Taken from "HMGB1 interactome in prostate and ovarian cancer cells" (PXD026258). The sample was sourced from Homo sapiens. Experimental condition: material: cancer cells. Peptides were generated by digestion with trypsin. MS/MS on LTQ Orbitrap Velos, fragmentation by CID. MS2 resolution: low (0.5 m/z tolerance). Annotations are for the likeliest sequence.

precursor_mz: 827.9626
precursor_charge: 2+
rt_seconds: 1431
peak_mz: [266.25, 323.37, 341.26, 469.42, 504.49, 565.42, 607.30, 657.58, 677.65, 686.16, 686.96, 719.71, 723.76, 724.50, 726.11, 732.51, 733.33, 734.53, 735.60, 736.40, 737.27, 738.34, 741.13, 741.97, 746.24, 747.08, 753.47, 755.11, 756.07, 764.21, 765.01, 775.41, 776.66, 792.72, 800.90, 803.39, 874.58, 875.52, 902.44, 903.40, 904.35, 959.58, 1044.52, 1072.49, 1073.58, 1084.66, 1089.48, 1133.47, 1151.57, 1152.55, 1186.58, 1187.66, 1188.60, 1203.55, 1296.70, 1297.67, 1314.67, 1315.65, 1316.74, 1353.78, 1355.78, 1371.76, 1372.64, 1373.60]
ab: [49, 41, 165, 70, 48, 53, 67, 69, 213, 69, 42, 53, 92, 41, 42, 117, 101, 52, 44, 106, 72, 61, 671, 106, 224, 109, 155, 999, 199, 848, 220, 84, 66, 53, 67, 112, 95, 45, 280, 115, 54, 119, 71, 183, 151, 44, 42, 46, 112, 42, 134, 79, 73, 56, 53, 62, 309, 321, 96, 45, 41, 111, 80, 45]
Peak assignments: 755.11 -> b14^2, 1315.65 -> y12 M+1, 1314.67 -> y12, 902.44 -> b8, 1072.49 -> b10, 341.26 -> y3 or b3, 753.47 -> y7, 1073.58 -> b10 M+1, 1186.58 -> b11, 959.58 -> b9, 732.51 -> b6, 903.40 -> b8 M+1, 1151.57 -> y11, 803.39 -> b7, 1371.76 -> b13, 736.40 -> y7-NH3 or y13^2, 775.41 -> a7, 1372.64 -> b13 M+1, 1187.66 -> b11 M+1, 1353.78 -> b13-H2O, 1152.55 -> y11 M+1
Candidate: ALRYPMAVGLNKGHK, 99%
Intensity explained: 45%; Cleavages seen: 10 of 14; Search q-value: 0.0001; Observed mass: 1653.911 Da